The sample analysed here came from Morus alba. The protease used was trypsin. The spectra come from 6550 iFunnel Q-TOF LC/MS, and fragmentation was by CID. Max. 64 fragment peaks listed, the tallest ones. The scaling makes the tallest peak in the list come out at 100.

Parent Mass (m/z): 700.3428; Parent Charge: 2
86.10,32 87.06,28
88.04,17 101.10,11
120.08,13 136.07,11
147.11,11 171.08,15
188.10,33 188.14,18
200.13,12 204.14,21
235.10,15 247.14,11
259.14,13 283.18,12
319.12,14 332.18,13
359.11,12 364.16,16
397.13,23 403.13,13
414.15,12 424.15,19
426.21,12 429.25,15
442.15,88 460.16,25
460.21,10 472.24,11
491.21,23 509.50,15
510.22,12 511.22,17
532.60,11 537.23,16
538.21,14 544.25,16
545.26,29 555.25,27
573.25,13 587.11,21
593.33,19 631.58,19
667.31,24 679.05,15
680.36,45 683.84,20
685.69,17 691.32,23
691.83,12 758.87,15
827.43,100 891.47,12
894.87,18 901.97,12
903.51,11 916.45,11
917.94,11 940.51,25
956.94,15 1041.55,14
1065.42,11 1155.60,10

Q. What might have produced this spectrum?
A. EDNTIFSFELGK
Match probability: 99%

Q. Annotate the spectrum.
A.
86.10  immonium L/I
87.06  immonium N
120.08  immonium F
147.11  y1
204.14  y2
359.11  b3
442.15  b4-H2O
460.16  b4
511.22  FSFE internal
545.26  a5
555.25  b5-H2O
573.25  b5
593.33  y5
680.36  y6
691.32  prec-H2O++
691.83  prec-NH3++
827.43  y7
940.51  y8
1041.55  y9
1155.60  y10

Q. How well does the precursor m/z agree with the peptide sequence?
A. The expected m/z is 700.3406, making the error +3.1 ppm.